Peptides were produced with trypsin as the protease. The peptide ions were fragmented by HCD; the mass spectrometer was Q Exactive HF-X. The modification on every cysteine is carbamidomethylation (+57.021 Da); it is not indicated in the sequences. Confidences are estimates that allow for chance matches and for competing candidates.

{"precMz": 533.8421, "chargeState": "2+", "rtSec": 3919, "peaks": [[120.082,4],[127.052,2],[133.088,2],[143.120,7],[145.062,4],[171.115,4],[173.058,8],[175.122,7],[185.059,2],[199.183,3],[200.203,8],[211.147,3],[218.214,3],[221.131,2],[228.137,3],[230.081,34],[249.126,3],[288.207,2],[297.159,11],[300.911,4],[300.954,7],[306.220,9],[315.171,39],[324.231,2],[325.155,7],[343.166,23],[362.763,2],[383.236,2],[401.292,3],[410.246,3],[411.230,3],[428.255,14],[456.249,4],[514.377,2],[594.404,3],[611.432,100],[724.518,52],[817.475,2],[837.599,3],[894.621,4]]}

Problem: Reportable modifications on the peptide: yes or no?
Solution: Affirmative: deamidation on N1.

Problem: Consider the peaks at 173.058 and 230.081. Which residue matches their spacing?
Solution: Subtraction gives 57.023, which matches the residue mass of glycine (G) (57.021).

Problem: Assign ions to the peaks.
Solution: [(175.12, "y1 +R"), (288.21, "y2 +L"), (401.29, "y3 +I"), (514.38, "y4 +L"), (611.43, "y5 +P"), (306.22, "y5²⁺"), (724.52, "y6 +L"), (362.76, "y6²⁺"), (837.60, "y7 +I"), (894.62, "y8 +G"), (173.06, "b2 +N[+0.9840]G"), (230.08, "b3 +G"), (343.17, "b4 +I"), (456.25, "b5 +L"), (594.40, "y5-NH3"), (325.16, "b4-H2O"), (145.06, "a2"), (315.17, "a4"), (428.26, "a5"), (143.12, "int(GI-CO)"), (171.12, "int(GI)"), (211.15, "int(LP)"), (228.14, "int(GGI)"), (324.23, "int(ILP)")]

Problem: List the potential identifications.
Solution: N[+0.9840]GGILPLILR [0.99]